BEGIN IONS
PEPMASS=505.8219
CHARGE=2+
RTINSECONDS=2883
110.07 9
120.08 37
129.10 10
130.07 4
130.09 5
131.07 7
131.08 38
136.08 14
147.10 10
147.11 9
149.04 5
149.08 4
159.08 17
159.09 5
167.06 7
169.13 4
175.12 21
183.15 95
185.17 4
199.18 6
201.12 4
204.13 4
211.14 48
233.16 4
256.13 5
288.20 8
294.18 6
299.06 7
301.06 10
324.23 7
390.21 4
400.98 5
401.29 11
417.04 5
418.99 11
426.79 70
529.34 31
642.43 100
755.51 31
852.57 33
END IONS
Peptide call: SAPILQLIR
Estimated confidence: confident, 99%
Not ruled out: none found
PTMs: none | Elemental formula: C46H83N13O12 | Monoisotopic mass: 1009.6284 Da | Share of listed intensity explained: 72% | Bonds covered: 7 of 8 | Measured neutral mass: 1009.629 Da | Order not shown by the fragments: S1-A2
Marked peaks:
131.08	a2
159.08	b2
175.12	y1
183.15	internal-PI-CO
211.14	internal-PI
256.13	b3
288.20	y2
324.23	internal-PIL
401.29	y3
426.79	y7^2
529.34	y4
642.43	y5
755.51	y6
852.57	y7

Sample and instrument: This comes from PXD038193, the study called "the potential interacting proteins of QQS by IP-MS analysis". Organism of origin: Arabidopsis thaliana. Sample details: material: anthers; time: flower stage 12-15; genotype: QQS overexpression (35S:QQS-GFP); extract: anti-GFP immunoprecipitation. The proteins were cleaved with trypsin. The mass spectrometer used was LTQ, with HCD as the fragmentation method.